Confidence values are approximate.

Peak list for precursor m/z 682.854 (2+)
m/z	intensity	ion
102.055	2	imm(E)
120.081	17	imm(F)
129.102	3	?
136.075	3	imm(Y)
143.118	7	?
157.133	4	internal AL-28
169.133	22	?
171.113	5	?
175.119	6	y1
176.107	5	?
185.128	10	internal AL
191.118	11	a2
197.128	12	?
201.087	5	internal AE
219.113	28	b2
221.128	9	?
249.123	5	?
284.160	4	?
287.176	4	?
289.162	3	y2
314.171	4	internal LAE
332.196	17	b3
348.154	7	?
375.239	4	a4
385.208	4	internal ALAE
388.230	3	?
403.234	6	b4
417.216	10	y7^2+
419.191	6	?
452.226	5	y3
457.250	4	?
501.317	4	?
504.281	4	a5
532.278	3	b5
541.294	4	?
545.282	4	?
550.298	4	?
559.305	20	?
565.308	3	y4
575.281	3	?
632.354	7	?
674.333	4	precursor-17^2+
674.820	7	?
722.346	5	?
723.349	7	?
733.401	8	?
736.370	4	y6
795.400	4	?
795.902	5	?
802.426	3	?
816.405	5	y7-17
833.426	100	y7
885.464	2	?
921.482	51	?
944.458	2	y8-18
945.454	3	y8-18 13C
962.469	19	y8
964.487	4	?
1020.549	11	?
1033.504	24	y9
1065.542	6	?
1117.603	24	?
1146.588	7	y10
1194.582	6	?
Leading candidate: FALAEPGNIYNR
Confidence in the match: 99%
Monoisotopic mass: 1363.6884 Da | Explained intensity: 53% | Backbone bonds with an ion: 9 of 11 | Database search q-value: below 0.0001 | From protein: O-acetylhomoserine/O-acetylserine sulfhydrylase (Amuc_2013, B2UP52) | Location: 48-59 | Precursor neutral mass: 1363.693 Da

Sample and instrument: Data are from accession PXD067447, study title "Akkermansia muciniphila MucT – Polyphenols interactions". Sample: Akkermansia muciniphila ATCC BAA-835. Enzyme: trypsin. The fragmentation method was HCD, and the measurements were made on Orbitrap Exploris 480.